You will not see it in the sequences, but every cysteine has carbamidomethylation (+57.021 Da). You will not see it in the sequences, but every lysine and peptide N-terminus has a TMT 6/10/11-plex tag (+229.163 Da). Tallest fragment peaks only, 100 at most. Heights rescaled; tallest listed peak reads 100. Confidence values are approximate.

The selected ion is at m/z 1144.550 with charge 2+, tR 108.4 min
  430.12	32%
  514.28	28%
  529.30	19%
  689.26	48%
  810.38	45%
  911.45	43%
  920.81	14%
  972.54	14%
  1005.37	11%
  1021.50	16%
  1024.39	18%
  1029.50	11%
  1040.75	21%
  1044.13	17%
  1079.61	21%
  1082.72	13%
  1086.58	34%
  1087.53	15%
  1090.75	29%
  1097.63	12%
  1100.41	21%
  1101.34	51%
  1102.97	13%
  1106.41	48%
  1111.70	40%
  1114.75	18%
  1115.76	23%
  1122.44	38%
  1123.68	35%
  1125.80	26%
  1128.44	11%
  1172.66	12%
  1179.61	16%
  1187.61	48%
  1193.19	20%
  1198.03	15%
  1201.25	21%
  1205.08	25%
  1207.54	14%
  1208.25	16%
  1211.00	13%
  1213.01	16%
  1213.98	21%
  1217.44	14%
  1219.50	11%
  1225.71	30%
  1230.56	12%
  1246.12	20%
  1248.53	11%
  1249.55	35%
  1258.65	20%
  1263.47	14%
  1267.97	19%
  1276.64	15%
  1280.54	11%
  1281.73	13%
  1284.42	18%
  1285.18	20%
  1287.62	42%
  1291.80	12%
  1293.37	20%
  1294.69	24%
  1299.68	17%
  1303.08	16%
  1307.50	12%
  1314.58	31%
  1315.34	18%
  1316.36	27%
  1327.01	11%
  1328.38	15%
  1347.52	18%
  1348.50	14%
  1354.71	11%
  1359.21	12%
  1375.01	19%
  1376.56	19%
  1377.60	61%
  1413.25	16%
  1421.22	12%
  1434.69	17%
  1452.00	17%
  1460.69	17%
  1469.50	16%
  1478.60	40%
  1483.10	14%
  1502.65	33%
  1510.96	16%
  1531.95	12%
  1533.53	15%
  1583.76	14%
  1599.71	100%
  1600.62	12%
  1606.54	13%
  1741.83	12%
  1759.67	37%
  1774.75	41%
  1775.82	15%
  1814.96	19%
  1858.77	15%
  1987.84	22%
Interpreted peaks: 514.28 [y(5)], 810.38 [y(8)], 911.45 [y(9)], 1187.61 [y(11)], 1502.65 [y(13)], 1599.71 [y(14)], 1759.67 [y(15)], 1858.77 [y(16)], 1987.84 [y(17)], 430.12 [b(2)], 529.30 [b(3)], 689.26 [b(4)], 972.54 [b(6)], 1101.34 [b(7)], 1248.53 [b(8)], 1377.60 [b(9)], 1478.60 [b(10)], 1774.75 [b(13)], 1230.56 [b(8)-18], 1460.69 [b(10)-18], 1600.62 [y(14) iso1], 1775.82 [b(13) iso1]
Rank 1: AEVCPWEFETPAQPNAGR, almost certain, 99%
PTMs: only the fixed ones
Formula: C98[13C]4H151N26[15N]O31S
Explained intensity: 34%
Bond coverage: 11 of 17
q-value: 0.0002
Source protein: Metabotropic glycine receptor (GPR158, Q5T848)
Location: 1169-1186
Protein's organism: Homo sapiens
Precursor neutral mass: 2287.085 Da

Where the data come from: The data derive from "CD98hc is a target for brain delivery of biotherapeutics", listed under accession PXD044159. Sample origin: Homo sapiens. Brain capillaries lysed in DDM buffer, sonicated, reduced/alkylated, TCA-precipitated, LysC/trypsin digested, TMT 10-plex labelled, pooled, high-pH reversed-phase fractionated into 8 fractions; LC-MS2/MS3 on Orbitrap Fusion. The digestion used trypsin. Mass spectrometer Orbitrap Fusion, fragmentation CID. Expect fragment mass errors of up to 0.5 m/z.